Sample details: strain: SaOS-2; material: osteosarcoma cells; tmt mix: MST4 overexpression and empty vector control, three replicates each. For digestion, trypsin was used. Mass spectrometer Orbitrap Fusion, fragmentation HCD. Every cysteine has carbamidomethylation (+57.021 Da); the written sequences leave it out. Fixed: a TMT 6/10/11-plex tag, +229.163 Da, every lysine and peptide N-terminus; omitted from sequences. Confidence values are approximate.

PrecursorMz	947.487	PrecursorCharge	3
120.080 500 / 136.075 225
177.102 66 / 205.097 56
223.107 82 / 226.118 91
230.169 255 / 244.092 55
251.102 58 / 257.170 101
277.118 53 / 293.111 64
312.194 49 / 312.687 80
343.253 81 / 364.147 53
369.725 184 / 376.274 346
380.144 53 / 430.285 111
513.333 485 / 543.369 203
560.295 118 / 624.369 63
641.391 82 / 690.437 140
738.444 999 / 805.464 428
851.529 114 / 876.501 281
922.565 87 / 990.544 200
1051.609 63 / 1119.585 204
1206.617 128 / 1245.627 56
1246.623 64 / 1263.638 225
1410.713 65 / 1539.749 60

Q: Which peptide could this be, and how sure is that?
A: LSIFDANESGFESYEALPQHK
Conf.: 99%

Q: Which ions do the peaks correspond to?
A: 120.080 -> imm F, 136.075 -> imm Y, 177.102 -> internal-GF-CO, 205.097 -> internal-GF, 223.107 -> internal-SY-CO, 226.118 -> internal-PQ, 230.169 -> whole tag, 244.092 -> internal-NE, 251.102 -> internal-SY, 257.170 -> y2^2, 277.118 -> internal-FE, 293.111 -> internal-YE, 312.687 -> y3-NH3^2, 343.253 -> b1, 364.147 -> internal-FES, 369.725 -> y4^2, 376.274 -> y1, 380.144 -> internal-ESY, 430.285 -> b2, 513.333 -> y2, 543.369 -> b3, 624.369 -> y3-NH3, 641.391 -> y3, 690.437 -> b4, 738.444 -> y4, 805.464 -> b5, 851.529 -> y5, 876.501 -> b6, 922.565 -> y6, 990.544 -> b7, 1051.609 -> y7, 1119.585 -> b8, 1206.617 -> b9, 1245.627 -> b10-H2O, 1246.623 -> b10-NH3, 1263.638 -> b10, 1410.713 -> b11, 1539.749 -> b12

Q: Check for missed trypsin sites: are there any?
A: The peptide contains none.